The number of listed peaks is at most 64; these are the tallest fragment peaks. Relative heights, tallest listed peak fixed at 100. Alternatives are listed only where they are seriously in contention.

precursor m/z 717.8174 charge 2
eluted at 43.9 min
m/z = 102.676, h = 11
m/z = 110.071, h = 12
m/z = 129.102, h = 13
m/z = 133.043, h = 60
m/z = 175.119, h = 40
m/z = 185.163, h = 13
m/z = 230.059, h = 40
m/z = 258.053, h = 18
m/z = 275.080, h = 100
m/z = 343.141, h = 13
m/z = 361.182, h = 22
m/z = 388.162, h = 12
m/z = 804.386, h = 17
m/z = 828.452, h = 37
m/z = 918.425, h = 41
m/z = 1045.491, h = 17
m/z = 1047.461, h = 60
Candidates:
1) C[+57.0215]NIENDQSIGER (99%)
Monoisotopic mass: 1433.6205 Da; Error: -0.2 ppm; Share of listed intensity explained: 70%; Order not fixed by the main ion series: C1-N2, D6-I9, G10-E11
Interpreted peaks: 133.04 [a1], 175.12 [y1], 258.05 [b2-NH3], 275.08 [b2], 361.18 [y3], 388.16 [b3], 804.39 [y7], 918.43 [y8], 1047.46 [y9]

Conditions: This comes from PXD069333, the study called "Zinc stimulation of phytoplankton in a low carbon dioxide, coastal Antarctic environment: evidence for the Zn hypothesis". Shipboard incubation experiments with natural coastal Antarctic phytoplankton communities tested whether zinc, iron and vitamin B12 limit growth. Seawater was amended with iron, zinc, B12, combinations, or the iron chelator desferrioxamine B, and the biomass was analysed by metaproteomics to detect zinc and iron stress proteins. Conditions of this sample: organism: marine phytoplankton community (marine metagenome); material: seawater particulate biomass on GFF filter; setting: coastal Antarctic surface ocean, shipboard incubation; treatment: iron. Protein cleavage by trypsin. Measurements were performed with Orbitrap Fusion as the instrument.